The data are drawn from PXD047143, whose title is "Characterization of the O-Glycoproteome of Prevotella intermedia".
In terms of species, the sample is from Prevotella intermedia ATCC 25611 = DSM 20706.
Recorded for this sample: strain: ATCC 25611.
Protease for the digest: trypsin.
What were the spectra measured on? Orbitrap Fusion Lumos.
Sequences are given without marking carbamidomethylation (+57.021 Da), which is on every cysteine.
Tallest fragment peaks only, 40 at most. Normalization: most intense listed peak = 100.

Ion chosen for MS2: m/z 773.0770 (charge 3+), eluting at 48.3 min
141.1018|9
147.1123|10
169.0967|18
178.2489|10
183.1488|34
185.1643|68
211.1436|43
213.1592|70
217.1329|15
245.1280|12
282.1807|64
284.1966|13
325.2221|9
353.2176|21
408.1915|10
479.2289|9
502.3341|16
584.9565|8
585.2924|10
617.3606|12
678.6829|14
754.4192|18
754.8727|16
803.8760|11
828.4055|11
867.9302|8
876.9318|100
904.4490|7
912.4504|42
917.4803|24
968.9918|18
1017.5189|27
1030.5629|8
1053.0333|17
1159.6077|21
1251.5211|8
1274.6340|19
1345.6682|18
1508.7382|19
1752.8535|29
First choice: LVAPLAPFYADELYHDLGGKK
Est. probability: 99%
Not ruled out: none in contention
Modified residues: none | Molecular formula: C110H165N25O30 | Monoisotopic mass: 2316.2154 Da | Error: -2.7 ppm | Share of listed intensity explained: 93% | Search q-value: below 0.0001 | Protein: Isoleucine--tRNA ligase (ileS, A0AAD1BKA8) | Measured neutral mass: 2316.209 Da
Peak identities:
internal AP-CO 141.1018
y1 147.1123
internal AP 169.0967
internal PL-CO 183.1488
a2 185.1643
internal PL 211.1436
b2 213.1592
internal PF-CO 217.1329
internal PF 245.1280
internal APL 282.1807
b3 284.1966
internal APLA 353.2176
internal PFY 408.1915
internal APFY 479.2289
y5 502.3341
y6 617.3606
y18 3+ 678.6829
y7 754.4192
y13 2+ 754.8727
y14 2+ 828.4055
y15-H2O 2+ 867.9302
y15 2+ 876.9318
y16 2+ 912.4504
y8 917.4803
y17 2+ 968.9918
y18 2+ 1017.5189
y9 1030.5629
y19 2+ 1053.0333
y10 1159.6077
y11 1274.6340
y12 1345.6682
y13 1508.7382
y15 1752.8535